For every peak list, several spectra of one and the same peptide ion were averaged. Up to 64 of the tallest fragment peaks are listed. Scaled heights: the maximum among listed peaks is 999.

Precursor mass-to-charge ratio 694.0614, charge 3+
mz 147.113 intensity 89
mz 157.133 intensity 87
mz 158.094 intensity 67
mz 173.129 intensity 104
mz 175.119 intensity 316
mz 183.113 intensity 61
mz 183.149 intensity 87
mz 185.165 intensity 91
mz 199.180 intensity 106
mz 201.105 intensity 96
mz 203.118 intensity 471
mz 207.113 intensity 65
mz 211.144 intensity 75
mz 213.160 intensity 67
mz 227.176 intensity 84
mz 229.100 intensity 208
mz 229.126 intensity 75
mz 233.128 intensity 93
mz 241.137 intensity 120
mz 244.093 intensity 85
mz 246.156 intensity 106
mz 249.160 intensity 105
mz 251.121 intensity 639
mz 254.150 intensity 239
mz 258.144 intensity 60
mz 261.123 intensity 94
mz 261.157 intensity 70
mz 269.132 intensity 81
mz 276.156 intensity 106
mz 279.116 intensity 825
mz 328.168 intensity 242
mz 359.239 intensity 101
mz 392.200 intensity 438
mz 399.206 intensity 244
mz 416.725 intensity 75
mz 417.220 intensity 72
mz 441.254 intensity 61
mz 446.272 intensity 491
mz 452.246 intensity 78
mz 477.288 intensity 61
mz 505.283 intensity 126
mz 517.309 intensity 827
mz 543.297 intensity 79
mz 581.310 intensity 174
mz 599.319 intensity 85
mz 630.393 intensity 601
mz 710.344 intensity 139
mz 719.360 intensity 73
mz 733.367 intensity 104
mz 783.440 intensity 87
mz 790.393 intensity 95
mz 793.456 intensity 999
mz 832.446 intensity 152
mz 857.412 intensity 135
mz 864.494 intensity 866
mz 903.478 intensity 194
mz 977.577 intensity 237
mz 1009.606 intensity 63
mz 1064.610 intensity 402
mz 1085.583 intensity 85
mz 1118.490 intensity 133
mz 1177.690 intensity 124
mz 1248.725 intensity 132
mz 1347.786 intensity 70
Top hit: FMILPMVALSLAYIASIAR
Estimated confidence: near certain
Modifications: none | Formula: C98H162N22O23S2 | Calculated monoisotopic mass: 2079.1625 Da | Intensity explained: 73% | Cleavages seen: 16 of 18 | Species: Escherichia coli
Ion assignments: y7 at 793.456, y8 at 864.494, y5 at 517.309, b2 at 279.116, a2 at 251.121, y6 at 630.393, y4 at 446.272, b3 at 392.200, y10 at 1064.610, y1 at 175.119, int PMVA at 399.206, int PMV at 328.168, y9 at 977.577, int PM at 229.100, b8 at 903.478, b7 at 832.446, y12 at 1248.725, b4 at 505.283, y11 at 1177.690, y2 at 246.156, int IL-CO at 199.180, y3 at 359.239, int PM-CO at 201.105, int LP-CO at 183.149, b10-H2O at 1085.583, int PMVALS at 599.319, int IL at 227.176, int LP at 211.144, y2-NH3 at 229.126, y13 at 1347.786, y1-NH3 at 158.094, int LPMV at 441.254, a4 at 477.288

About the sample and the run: The sample was taken from Escherichia coli. The spectra were recorded with HCD fragmentation.